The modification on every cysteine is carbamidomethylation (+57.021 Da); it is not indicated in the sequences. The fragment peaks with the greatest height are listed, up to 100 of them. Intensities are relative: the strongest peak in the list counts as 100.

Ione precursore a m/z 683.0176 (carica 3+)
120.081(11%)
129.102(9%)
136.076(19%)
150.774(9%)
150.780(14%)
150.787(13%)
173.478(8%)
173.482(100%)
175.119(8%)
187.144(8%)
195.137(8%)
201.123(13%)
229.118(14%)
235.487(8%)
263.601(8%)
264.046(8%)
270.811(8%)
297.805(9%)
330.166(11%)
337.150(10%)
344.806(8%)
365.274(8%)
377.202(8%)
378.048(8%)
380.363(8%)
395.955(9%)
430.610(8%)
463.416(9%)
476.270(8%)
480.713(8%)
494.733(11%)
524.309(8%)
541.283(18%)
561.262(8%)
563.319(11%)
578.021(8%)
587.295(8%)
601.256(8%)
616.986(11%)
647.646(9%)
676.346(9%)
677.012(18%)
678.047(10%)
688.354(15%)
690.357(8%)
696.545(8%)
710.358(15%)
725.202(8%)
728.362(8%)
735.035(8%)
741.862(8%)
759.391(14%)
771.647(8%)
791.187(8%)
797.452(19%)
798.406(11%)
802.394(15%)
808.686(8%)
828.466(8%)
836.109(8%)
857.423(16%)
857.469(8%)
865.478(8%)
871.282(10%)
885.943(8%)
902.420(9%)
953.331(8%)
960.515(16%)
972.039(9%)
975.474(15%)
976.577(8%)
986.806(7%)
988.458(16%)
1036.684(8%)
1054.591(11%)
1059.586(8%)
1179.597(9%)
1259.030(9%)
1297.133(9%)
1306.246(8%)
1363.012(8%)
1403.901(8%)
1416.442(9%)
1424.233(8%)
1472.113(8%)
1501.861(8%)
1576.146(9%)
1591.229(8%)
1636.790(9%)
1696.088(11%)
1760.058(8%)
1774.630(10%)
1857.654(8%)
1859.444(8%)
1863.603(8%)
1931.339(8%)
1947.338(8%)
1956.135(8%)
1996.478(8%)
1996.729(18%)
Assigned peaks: y1 (175.12), y5 (541.28), y6 (688.35), y7 (759.39), y9 (988.46), y9++ (494.73), b8 (797.45), b9 (960.52), b10 (1059.59), parent-H2O+++ (677.01), imm(F) (120.08), imm(Y) (136.08)
Peptide candidates: {"KLAANADLYVNDAFGTAHR": 0.90}
Chemical formula: C90H139N27O28
Precursor mass error: +1.3 ppm
Bonds covered: 7 of 18
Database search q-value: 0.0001
Measured neutral mass: 2046.031 Da

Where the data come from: Sample: Chlamydomonas reinhardtii. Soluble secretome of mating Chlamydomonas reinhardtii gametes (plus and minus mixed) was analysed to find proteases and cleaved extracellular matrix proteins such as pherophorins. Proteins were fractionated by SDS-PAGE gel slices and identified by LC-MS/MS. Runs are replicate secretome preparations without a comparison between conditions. Experimental condition: material: soluble secretome of mating gametes; extract: SDS-PAGE gel slice, tryptic digest. Proteolysis was carried out with trypsin. Fragmentation by HCD; spectra measured on Orbitrap Fusion.